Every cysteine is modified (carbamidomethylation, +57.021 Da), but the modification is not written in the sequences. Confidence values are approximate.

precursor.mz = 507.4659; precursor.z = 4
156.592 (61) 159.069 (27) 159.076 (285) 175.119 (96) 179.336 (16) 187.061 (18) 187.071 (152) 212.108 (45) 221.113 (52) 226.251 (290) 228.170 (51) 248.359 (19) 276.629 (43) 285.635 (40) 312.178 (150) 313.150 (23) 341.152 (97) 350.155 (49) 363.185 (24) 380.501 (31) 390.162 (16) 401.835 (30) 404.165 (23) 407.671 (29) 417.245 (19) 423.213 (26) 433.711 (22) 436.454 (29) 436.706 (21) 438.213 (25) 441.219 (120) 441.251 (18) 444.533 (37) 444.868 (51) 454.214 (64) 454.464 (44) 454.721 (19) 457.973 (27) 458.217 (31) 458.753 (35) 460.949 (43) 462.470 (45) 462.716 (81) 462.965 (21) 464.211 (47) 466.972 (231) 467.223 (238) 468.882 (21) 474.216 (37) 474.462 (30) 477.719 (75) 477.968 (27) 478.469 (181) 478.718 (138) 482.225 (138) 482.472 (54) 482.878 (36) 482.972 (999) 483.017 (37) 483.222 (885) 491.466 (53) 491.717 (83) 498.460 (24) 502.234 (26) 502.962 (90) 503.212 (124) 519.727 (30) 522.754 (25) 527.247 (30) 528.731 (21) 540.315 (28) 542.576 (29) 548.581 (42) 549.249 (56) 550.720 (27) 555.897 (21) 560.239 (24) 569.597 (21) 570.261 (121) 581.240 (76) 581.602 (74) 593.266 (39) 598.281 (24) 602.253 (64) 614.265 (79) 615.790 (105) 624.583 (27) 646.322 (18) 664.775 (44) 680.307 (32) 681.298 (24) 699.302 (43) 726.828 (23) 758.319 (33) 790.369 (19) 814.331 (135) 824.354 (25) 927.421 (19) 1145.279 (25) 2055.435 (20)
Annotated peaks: 175.119 -> y1, 312.178 -> y2, 156.592 -> y2^2, 441.219 -> y3, 221.113 -> y3^2, 570.261 -> y4, 285.635 -> y4^2, 699.302 -> y5, 350.155 -> y5^2, 814.331 -> y6, 407.671 -> y6^2, 927.421 -> y7, 464.211 -> y7^2, 528.731 -> y8^2, 602.253 -> y9^2, 401.835 -> y9^3, 444.533 -> y10^3, 482.878 -> y11^3, 614.265 -> y14^3, 460.949 -> y14^4, 187.071 -> b2, 581.240 -> b5, 824.354 -> b7, 550.720 -> b9^2, 664.775 -> b11^2, 423.213 -> y3-H2O, 212.108 -> y3-H2O^2, 276.629 -> y4-H2O^2, 681.298 -> y5-H2O, 341.152 -> y5-H2O^2, 519.727 -> y8-H2O^2, 758.319 -> y12-H3PO4^2, 598.281 -> b6-H3PO4, 404.165 -> b7-NH3^2, 615.790 -> b11-H3PO4^2, 680.307 -> b12-H3PO4^2, 159.076 -> a2, 482.972 -> p-H3PO4^4, 491.466 -> p-CH4SO^4, 502.962 -> p-H2O^4, 503.212 -> p-NH3^4, 228.170 -> internal-VK, 444.868 -> y10^3 iso1, 483.222 -> p-H3PO4^4 iso1, 491.717 -> p-CH4SO^4 iso1
Putative IDs: {"DAVKS(+79.97)DKM(+15.99)EIDEEEHR": 0.99}
Monoisotopic mass: 2025.8351 Da
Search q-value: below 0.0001
Neutral mass: 2025.834 Da

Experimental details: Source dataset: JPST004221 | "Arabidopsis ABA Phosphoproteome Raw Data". This sample is of Arabidopsis thaliana origin. Digest: trypsin. Acquisition details: instrument Q Exactive, fragmentation HCD.